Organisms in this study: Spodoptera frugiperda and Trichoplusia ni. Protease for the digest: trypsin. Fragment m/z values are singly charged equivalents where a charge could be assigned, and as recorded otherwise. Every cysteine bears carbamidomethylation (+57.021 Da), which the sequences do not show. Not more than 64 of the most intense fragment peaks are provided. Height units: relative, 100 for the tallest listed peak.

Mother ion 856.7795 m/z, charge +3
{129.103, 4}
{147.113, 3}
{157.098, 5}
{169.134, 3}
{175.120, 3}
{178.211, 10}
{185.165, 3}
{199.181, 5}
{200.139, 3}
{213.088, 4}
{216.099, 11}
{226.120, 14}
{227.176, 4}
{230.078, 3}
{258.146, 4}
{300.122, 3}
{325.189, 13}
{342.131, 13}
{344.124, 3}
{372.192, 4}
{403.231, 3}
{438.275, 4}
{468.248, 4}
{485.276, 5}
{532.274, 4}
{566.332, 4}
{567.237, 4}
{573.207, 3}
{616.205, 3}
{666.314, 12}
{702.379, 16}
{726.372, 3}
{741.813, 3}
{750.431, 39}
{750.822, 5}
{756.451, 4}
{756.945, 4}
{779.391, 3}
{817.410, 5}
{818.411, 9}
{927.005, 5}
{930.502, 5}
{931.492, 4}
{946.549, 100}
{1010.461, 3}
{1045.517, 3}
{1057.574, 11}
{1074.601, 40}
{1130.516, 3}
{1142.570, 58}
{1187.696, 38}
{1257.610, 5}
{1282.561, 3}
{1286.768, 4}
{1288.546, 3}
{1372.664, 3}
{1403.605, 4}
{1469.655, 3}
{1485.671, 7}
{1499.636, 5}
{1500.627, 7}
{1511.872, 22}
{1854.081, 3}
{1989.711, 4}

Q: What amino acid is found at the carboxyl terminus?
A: Arginine (R).

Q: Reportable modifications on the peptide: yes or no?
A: No, none to report.

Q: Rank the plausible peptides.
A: GVTNICAPDEPQVIQPVPHVLER
Estimated probability: 99%

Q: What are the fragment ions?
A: y1 (175.120), y6 (750.431), y8 (946.549), y9 (1074.601), y10 (1187.696), y11 (1286.768), y13 (1511.872), y13++ (756.451), y16++ (927.005), b2 (157.098), b3 (258.146), b4 (372.192), b5 (485.276), b12 (1282.561), y9-NH3 (1057.574), b5-NH3 (468.248), a2 (129.103), internal PD (213.088), internal TN (216.099), internal PQ (226.120), internal PQV (325.189), internal PDE (342.131), internal PQVI (438.275), internal PQVIQ (566.332), internal PDEPQV (666.314)

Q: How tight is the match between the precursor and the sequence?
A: The m/z should be 856.7795 in theory, so the error is 0.0 ppm.